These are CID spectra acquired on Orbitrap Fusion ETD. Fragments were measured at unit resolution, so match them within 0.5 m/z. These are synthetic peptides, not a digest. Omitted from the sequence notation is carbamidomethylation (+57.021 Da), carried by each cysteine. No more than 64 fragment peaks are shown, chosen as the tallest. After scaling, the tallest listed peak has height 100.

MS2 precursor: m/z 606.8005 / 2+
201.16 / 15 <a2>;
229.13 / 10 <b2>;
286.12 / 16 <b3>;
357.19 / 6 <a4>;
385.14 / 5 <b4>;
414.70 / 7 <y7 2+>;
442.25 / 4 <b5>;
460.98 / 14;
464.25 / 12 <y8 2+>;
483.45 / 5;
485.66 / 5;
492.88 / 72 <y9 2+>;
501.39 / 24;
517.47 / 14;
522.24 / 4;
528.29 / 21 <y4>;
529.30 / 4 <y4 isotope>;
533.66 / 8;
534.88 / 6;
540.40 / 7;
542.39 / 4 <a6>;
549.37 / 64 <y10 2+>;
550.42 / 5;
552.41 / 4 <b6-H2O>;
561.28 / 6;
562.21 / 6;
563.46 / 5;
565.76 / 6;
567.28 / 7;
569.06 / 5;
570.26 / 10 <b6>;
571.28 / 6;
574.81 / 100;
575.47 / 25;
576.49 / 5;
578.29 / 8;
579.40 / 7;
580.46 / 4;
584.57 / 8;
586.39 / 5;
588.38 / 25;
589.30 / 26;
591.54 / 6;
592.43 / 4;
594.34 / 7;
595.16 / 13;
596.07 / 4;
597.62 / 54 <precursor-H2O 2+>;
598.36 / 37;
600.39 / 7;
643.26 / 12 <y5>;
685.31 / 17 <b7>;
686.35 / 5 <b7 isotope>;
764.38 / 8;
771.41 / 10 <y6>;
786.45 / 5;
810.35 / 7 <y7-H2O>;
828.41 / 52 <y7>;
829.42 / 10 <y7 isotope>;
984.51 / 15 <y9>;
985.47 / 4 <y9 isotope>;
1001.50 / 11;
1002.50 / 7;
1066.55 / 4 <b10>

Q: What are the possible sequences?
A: DIGVGKDFM(ox)SK
Match confidence: 0.99

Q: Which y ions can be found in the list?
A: y4, y5, y6, y7, y8, y9 and y10.

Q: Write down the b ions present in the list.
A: b2, b3, b4, b5, b6, b7 and b10.

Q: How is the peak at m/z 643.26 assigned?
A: Ion: y5. m/z: 643.26. Corresponds to the last 5 residues (DFMSK), charge 1+.